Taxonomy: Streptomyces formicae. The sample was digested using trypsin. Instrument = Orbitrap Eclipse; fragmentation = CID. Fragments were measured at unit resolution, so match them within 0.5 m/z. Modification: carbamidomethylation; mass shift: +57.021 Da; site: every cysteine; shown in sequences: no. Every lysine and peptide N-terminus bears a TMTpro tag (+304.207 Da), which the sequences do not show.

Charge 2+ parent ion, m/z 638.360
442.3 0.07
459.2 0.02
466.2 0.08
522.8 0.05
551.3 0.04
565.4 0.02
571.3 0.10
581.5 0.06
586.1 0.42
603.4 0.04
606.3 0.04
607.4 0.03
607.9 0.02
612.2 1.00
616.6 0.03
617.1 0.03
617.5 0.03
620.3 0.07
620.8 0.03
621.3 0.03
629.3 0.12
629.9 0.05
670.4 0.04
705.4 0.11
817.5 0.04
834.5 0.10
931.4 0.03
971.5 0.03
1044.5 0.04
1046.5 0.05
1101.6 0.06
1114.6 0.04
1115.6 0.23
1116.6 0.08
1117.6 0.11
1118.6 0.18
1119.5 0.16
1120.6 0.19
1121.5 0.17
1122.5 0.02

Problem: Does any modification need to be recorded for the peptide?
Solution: Modifications to report: none.

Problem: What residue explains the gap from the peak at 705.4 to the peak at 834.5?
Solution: A gap of 129.1 fits glutamate (E), residue mass 129.0.

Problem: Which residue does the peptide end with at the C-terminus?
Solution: R (arginine).

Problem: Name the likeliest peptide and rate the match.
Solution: HEVFNLGR
Est. probability: 0.99
Not ruled out: none close

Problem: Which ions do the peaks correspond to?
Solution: 442.3 = b(1)+, 459.2 = y(4)+, 466.2 = b(5)++, 571.3 = b(2)+, 606.3 = y(5)+, 629.3 = p-H2O++, 670.4 = b(3)+, 705.4 = y(6)+, 817.5 = b(4)+, 834.5 = y(7)+, 931.4 = b(5)+, 1044.5 = b(6)+, 1101.6 = b(7)+

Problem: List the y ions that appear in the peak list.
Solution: y4, y5, y6 and y7.